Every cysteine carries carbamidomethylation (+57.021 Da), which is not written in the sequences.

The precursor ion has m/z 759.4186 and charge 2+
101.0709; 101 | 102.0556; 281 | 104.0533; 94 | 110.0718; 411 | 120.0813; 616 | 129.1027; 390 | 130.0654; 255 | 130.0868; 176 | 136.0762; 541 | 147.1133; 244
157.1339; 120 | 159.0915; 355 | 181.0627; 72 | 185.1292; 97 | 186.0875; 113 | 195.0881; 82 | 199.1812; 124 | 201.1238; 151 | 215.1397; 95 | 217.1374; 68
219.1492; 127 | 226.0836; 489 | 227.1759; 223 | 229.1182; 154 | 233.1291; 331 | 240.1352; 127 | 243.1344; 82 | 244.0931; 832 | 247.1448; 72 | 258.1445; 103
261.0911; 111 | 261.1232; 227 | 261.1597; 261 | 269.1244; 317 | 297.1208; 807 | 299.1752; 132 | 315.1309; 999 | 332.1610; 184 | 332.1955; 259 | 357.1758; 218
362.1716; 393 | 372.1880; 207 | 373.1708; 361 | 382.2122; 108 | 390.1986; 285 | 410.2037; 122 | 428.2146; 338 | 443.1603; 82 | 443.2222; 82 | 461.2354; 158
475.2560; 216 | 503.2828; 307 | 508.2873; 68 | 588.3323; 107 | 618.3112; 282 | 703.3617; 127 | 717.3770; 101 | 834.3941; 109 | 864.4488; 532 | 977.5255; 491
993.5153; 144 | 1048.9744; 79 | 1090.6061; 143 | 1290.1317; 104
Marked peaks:
101.0709  imm(Q)
102.0556  a1
120.0813  imm(F)
129.1027  y1-18
130.0868  y1-17
147.1133  y1
157.1339  int(AL-28)
185.1292  int(AL)
186.0875  int(NA)
199.1812  int(LI-28)
201.1238  int(DI-28)
219.1492  int(FV-28)
226.0836  b2-18
227.1759  int(LI)
229.1182  int(DI)
244.0931  b2
247.1448  int(FV)
261.1597  int(LF)
297.1208  b3-18
315.1309  b3
357.1758  int(DIQ)
362.1716  int(FVD)
372.1880  y3-18
373.1708  y3-17
390.1986  y3
410.2037  b4-18
428.2146  b4
475.2560  int(LFVD)
503.2828  y4
618.3112  y5
717.3770  y6
864.4488  y7
977.5255  y8
1090.6061  y9
Candidates:
1. ENALILFVDIQDK (secure)
PTMs: none; Calculated mass: 1516.8137 Da; Share of listed intensity explained: 67%; Residues whose order the peaks leave open: E1-N2, Q11-D12

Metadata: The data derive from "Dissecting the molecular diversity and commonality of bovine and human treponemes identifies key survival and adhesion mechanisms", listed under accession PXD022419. Conditions of this sample: material: cell pellet. Protease for the digest: trypsin. Mass spectrometer used: Q Exactive.